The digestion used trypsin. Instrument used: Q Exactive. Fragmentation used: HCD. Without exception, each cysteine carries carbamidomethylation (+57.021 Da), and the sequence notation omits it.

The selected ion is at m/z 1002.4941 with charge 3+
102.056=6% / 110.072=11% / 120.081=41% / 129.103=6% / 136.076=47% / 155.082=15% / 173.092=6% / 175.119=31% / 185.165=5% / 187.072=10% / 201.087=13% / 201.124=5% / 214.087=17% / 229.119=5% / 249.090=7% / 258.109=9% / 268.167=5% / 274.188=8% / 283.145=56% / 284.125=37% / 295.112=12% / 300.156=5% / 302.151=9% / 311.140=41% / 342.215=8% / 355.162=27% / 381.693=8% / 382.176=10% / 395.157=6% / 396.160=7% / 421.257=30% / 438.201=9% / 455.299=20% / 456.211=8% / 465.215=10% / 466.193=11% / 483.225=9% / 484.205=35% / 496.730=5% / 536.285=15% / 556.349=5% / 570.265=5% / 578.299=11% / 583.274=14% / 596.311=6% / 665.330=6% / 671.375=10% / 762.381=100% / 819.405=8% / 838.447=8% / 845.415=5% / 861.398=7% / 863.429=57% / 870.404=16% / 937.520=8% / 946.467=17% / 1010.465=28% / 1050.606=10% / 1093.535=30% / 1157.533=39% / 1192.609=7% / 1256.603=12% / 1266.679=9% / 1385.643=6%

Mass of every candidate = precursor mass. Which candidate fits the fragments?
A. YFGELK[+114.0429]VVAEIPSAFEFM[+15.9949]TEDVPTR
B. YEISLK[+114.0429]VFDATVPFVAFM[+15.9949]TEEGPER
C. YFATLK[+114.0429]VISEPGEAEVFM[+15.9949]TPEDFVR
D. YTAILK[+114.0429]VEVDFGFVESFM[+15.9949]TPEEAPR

YFATLK[+114.0429]VISEPGEAEVFM[+15.9949]TPEDFVR, choice C. Matched b and y ions per candidate: 2 for A, 2 for B, 21 for C and 1 for D.

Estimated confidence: 99%
Ion assignments:
- 175.119: y1
- 274.188: y2
- 421.257: y3
- 536.285: y4
- 665.330: y5
- 762.381: y6
- 381.693: y6++
- 863.429: y7
- 1010.465: y8
- 1157.533: y9
- 1256.603: y10
- 1385.643: y11
- 870.404: y15++
- 311.140: b2
- 382.176: b3
- 483.225: b4
- 596.311: b5
- 838.447: b6
- 937.520: b7
- 1050.606: b8
- 1266.679: b10
- 845.415: y7-H2O
- 946.467: y8-CH4SO
- 496.730: y8-H2O++
- 1093.535: y9-CH4SO
- 570.265: y9-H2O++
- 1192.609: y10-CH4SO
- 861.398: y15-H2O++
- 465.215: b4-H2O
- 578.299: b5-H2O
- 283.145: a2
- 155.082: internal-PG
- 173.092: internal-AT
- 187.072: internal-GE
- 201.087: internal-EA
- 201.124: internal-IS
- 229.119: internal-EV
- 249.090: internal-M[+15.9949]T
- 258.109: internal-GEA
- 284.125: internal-EPG
- 295.112: internal-FM[+15.9949]
- 300.156: internal-AEV
- 342.215: internal-K[+114.0429]V
- 355.162: internal-PGEA
- 396.160: internal-FM[+15.9949]T
- 455.299: internal-LK[+114.0429]V
- 484.205: internal-PGEAE
- 556.349: internal-TLK[+114.0429]V
- 583.274: internal-PGEAEV
- 102.056: Imm-E
- 120.081: Imm-F
- 136.076: Imm-Y